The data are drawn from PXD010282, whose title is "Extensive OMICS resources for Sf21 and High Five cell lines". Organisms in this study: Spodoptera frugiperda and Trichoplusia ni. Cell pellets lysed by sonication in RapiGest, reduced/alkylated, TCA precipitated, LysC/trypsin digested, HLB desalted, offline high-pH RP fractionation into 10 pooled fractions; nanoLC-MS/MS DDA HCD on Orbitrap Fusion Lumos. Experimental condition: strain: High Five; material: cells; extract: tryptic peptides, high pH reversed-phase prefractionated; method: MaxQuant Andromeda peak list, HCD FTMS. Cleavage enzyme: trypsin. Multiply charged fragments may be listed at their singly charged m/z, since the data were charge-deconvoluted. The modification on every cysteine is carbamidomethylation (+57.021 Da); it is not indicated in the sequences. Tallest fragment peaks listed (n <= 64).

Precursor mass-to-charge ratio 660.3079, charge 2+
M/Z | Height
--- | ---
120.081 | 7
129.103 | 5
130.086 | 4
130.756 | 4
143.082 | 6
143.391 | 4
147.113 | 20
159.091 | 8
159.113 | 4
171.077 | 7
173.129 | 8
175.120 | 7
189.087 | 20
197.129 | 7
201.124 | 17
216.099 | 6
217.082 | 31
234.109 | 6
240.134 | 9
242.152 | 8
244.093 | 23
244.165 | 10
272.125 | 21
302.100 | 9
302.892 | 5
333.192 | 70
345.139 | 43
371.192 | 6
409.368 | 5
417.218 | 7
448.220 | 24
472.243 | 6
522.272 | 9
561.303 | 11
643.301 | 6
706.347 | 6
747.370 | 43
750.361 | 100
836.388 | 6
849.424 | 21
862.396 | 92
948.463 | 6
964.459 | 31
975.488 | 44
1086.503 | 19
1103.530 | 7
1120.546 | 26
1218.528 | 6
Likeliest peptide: TDQLDGEIDWK
Certainty: 99%
PTMs: none
Monoisotopic mass: 1318.6041 Da
Error: -2.2 ppm
Bond coverage: 8 of 10
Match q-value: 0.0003
Order taken from the database: T1-D2, G6-E7
Peak labels:
mz,ion
129.10,y1-H2O
130.09,y1-NH3
147.11,y1
159.09,imm W
189.09,a2
216.10,internal DQ-CO
217.08,b2
242.15,internal QL
244.09,internal DQ
302.10,internal DGE
333.19,y2
345.14,b3
448.22,y3
561.30,y4
747.37,y6
862.40,y7
975.49,y8
1086.50,y9-NH3
1103.53,y9